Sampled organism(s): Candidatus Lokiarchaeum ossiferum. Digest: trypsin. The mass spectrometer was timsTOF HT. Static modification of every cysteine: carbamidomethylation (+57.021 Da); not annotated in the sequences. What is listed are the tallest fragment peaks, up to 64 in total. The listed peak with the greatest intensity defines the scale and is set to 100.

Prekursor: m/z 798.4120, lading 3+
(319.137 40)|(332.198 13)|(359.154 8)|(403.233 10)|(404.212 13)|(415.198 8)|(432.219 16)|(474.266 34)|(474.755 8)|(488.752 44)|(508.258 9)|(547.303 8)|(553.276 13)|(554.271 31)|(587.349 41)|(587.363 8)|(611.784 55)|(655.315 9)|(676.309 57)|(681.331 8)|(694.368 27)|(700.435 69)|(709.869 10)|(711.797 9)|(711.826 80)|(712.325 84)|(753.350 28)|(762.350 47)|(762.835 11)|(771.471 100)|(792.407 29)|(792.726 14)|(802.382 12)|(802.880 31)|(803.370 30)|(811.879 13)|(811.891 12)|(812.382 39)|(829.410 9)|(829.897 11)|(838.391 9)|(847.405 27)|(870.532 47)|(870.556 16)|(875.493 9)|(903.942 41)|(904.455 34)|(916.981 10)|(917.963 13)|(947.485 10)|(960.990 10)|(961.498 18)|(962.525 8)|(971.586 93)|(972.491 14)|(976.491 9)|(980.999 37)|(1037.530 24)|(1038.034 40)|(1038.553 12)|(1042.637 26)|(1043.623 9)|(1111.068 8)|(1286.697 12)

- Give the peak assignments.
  [(332.198, "y3+"), (403.233, "y4+"), (474.266, "y5+"), (488.752, "b9++"), (554.271, "b10++"), (587.349, "y6+"), (611.784, "b11++"), (676.309, "b12++"), (694.368, "b6+"), (700.435, "y7+"), (711.826, "b13++"), (712.325, "b13++ iso1"), (753.350, "b14-H2O++"), (762.350, "b14++"), (771.471, "y8+"), (792.407, "precursor-H2O+++"), (792.726, "precursor-NH3+++"), (802.880, "b15-H2O++"), (803.370, "b15-NH3++"), (811.879, "b15++"), (838.391, "b16-H2O++"), (847.405, "b16++"), (870.532, "y9+"), (903.942, "b17++"), (971.586, "y10+"), (976.491, "b9+"), (1042.637, "y11+"), (1286.697, "y13+")]

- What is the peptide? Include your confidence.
  IHRGETPNAMDEATVAILAAQGK 99%

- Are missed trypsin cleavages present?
  Yes, 1: after R3.

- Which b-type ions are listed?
  b6, b9, b10, b11, b12, b13, b14, b15, b16 and b17.